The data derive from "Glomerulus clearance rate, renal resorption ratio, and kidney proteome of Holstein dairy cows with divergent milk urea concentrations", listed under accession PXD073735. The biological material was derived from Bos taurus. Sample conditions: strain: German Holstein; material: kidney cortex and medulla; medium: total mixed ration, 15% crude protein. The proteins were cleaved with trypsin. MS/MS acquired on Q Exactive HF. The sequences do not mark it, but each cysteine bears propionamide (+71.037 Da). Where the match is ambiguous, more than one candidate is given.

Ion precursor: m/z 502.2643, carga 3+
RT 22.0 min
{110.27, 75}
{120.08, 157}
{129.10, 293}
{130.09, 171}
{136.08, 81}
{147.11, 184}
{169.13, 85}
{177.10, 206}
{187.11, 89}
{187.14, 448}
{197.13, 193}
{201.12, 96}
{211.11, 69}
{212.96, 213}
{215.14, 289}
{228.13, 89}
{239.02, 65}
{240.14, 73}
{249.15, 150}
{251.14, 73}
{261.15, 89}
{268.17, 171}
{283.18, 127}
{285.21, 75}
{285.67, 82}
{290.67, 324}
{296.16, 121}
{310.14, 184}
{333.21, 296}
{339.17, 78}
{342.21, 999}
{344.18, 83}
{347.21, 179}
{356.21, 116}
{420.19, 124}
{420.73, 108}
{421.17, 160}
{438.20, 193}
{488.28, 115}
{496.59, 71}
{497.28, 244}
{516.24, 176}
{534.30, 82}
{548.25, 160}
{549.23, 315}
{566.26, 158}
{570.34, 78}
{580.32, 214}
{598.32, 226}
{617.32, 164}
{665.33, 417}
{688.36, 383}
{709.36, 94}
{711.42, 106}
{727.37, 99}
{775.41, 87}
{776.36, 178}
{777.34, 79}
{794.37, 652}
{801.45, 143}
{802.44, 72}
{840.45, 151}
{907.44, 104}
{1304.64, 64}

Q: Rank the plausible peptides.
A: RKPDTIEVQQM[+31.9898]K
Probability correct: 90%

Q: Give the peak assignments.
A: y1-H2O = 129.10, y1-NH3 = 130.09, y1 = 147.11, internal-TI-CO = 187.14, internal-TI-H2O = 197.13, internal-TI = 215.14, internal-VQ = 228.13, b4-H2O^2 = 240.14, b4^2 = 249.15, b2 = 285.21, b5-H2O^2 = 290.67, y2 = 310.14, b6-H2O^2 = 347.21, b6^2 = 356.21, y3-H2O = 420.19, b7^2 = 420.73, y3-NH3 = 421.17, y3 = 438.20, p-NH3^3 = 496.59, b4 = 497.28, b9^2 = 534.30, y4-H2O = 548.25, y4-NH3 = 549.23, y4 = 566.26, a5 = 570.34, b5-H2O = 580.32, b5 = 598.32, y5 = 665.33, b6 = 711.42, y6-H2O = 776.36, y6-NH3 = 777.34, y6 = 794.37, b7 = 840.45, y7 = 907.44

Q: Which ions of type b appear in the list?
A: b2, b4, b5, b6, b7 and b9.

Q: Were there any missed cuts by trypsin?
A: 1 left uncut: after R1.